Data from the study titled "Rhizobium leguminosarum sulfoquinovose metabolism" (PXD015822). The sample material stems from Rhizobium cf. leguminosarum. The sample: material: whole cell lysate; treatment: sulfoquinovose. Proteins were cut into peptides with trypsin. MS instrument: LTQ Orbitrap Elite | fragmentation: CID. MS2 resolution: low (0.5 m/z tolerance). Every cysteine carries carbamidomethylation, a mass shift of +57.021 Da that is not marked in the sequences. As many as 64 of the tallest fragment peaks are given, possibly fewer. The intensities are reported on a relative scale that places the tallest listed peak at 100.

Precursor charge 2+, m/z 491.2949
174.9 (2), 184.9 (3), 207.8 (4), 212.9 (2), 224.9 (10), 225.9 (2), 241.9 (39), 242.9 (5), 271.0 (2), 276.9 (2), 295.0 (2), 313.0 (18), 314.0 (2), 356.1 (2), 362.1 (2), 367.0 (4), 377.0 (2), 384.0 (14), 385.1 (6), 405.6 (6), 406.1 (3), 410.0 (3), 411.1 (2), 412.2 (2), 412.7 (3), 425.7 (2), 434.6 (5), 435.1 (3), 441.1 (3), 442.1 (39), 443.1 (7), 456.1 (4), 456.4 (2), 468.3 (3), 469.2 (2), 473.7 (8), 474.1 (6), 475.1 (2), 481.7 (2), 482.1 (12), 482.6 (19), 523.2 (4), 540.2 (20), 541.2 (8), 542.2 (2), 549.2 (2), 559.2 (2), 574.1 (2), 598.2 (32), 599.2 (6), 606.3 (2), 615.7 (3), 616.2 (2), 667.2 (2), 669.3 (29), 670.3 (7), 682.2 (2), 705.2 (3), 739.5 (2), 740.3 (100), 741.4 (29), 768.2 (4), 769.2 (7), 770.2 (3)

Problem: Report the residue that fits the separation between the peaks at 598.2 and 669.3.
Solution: The gap is 71.1, which matches alanine (A), residue mass 71.0.

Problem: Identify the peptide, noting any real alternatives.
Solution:
1. LQAAGVPVAR, 99%

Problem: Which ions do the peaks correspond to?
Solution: y8+ (740.3) | y4+ (442.1) | b2+ (241.9) | y6+ (598.2) | y7+ (669.3) | y8+ 13C (741.4) | b6+ (540.2) | b3+ (313.0) | b4+ (384.0) | p-H2O++ (482.1) | b2-NH3+ (224.9) | y5+ (541.2) | y4+ 13C (443.1) | y7+ 13C (670.3) | y6+ 13C (599.2) | y9++ (434.6) | b4-NH3+ (367.0) | b5+ (441.1) | b3-H2O+ (295.0) | y1+ (174.9) | a4+ (356.1) | y5+ 13C (542.2)

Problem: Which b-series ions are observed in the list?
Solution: b2, b3, b4, b5 and b6.

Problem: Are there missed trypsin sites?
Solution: No missed cleavages.

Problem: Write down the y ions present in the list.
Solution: y1, y4, y5, y6, y7, y8 and y9.